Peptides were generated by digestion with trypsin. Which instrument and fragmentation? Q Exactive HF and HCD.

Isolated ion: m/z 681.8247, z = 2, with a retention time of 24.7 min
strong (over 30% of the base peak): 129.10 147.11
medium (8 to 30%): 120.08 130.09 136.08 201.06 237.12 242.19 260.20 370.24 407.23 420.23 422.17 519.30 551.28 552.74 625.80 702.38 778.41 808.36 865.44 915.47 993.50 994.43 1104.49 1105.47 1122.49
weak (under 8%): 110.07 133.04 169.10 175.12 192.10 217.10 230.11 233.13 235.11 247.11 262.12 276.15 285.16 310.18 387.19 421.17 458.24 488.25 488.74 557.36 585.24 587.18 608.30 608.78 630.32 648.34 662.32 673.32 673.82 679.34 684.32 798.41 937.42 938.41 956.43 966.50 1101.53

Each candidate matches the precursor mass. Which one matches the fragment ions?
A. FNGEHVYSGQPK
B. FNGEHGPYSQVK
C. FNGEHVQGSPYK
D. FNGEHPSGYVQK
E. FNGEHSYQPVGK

Option C. b and y ions matched: 12 for A, 10 for B, 15 for C, 10 for D and 10 for E.

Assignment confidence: firm, 99%
What each peak is:
110.07 → immonium H
120.08 → immonium F
129.10 → y1-H2O
130.09 → y1-NH3
136.08 → immonium Y
147.11 → y1
262.12 → b2
285.16 → internal VQG
310.18 → y2
407.23 → y3
458.24 → y8++
551.28 → y5
585.24 → b5
608.30 → y11++
608.78 → b11++
662.32 → y6-NH3
673.32 → precursor-NH3++
673.82 → precursor-NH3++ M+1
679.34 → y6
684.32 → b6
778.41 → y7
915.47 → y8
938.41 → b9-H2O
956.43 → b9
1101.53 → y10